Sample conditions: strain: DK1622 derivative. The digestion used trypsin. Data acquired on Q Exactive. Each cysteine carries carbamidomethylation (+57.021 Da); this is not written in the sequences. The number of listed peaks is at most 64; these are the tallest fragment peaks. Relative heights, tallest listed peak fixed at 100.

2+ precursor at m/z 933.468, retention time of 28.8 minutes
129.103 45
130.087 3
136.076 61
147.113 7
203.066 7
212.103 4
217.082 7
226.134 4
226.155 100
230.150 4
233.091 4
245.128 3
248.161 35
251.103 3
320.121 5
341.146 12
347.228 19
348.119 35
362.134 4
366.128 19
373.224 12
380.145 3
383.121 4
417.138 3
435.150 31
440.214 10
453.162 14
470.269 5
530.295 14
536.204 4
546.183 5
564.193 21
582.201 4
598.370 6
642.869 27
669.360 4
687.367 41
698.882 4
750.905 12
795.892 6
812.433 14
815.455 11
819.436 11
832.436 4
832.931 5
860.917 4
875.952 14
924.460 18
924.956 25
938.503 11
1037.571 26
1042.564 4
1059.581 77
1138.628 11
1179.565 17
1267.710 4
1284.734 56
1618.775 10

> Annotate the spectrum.
| m/z | ion |
|---|---|
| 226.155 | internal-PK |
| 1059.581 | y9 |
| 136.076 | imm Y |
| 1284.734 | y11 |
| 129.103 | y1-H2O |
| 687.367 | y6 |
| 348.119 | b3-H2O |
| 248.161 | y2 |
| 435.150 | b4-H2O |
| 642.869 | y11²⁺ |
| 924.956 | precursor-NH3²⁺ |
| 564.193 | b5-H2O |
| 347.228 | y3 |
| 366.128 | b3 |
| 924.460 | precursor-H2O²⁺ |
| 1179.565 | b10 |
| 875.952 | y15²⁺ |
| 530.295 | y9²⁺ |
| 453.162 | b4 |
| 341.146 | internal-PNE |
| 373.224 | internal-KPF |
| 750.905 | y13²⁺ |
| 815.455 | y7 |
| 440.214 | internal-PNEV |
| 1618.775 | b14 |
| 203.066 | b2 |
| 147.113 | y1 |
| 217.082 | internal-SE |
| 598.370 | internal-PKPFK |
| 832.931 | y14²⁺ 13C |
| 669.360 | y6-H2O |
| 362.134 | internal-YSE-H2O |
| 698.882 | y12-NH3²⁺ |
| 832.436 | y14²⁺ |
| 230.150 | y2-H2O |
| 233.091 | internal-SY-H2O |
| 1267.710 | y11-NH3 |
| 582.201 | b5 |
| 1042.564 | y9-NH3 |
| 212.103 | internal-PN |
| 380.145 | internal-YSE |
| 130.087 | y1-NH3 |
| 251.103 | internal-SY |
| 245.128 | internal-PF |

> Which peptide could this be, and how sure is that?
DSYSEPKPFKPNEVTK (secure, 99%)

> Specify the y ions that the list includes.
y1, y2, y3, y6, y7, y9, y11, y13, y14 and y15.

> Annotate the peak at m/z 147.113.
The ion y1 gives the peak at m/z 147.113; it corresponds to the last residue (K), charge 1+.

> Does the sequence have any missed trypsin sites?
Missed sites: 0.